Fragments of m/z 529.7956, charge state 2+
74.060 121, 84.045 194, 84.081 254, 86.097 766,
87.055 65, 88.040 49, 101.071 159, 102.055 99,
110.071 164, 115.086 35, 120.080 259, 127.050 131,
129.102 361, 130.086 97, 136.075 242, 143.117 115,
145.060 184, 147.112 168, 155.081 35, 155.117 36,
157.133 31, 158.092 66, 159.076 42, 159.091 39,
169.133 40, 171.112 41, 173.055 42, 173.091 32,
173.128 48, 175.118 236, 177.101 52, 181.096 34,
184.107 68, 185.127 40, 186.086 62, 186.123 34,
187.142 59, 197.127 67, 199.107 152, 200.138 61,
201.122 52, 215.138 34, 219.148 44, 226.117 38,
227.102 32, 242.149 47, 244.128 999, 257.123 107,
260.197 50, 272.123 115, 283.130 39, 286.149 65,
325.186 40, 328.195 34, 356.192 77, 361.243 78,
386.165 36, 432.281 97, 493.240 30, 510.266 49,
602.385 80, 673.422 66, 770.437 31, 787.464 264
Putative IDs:
1) [+57.0215]-DVNAAVATIK: 65%
2) D[+57.0215]VNAAVATIK: 25%
The doubt is over which residue is modified.
Organism: Phaeodactylum tricornutum
Matched peaks, assuming the first:
y1	147.112
y2	260.197
y3	361.243
y4	432.281
y6	602.385
y7	673.422
y8	787.464
b1	173.055
b2	272.123
b3	386.165
y1-H2O	129.102
y1-NH3	130.086
y8-NH3	770.437
a1	145.060
a2	244.128
internal AV-CO	143.117
internal AT-H2O	155.081
internal NA-CO	158.092
internal AV	171.112
internal AT	173.091
internal NA	186.086
internal TI-CO	187.142
internal TI-H2O	197.127
internal TI	215.138
internal AAV	242.149
internal NAA	257.123
internal VNAA	356.192
Imm-T	74.060
Imm-K-NH3	84.081
Imm-L/I	86.097
Imm-N	87.055
Imm-D	88.040

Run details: Origin (species): Phaeodactylum tricornutum. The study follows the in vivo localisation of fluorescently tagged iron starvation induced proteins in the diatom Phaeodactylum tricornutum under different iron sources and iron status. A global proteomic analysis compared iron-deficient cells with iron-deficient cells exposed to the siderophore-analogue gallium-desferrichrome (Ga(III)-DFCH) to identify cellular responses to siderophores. Conditions of this sample: material: cells. The peptides result from digestion with trypsin. The spectra were recorded on Q Exactive Plus.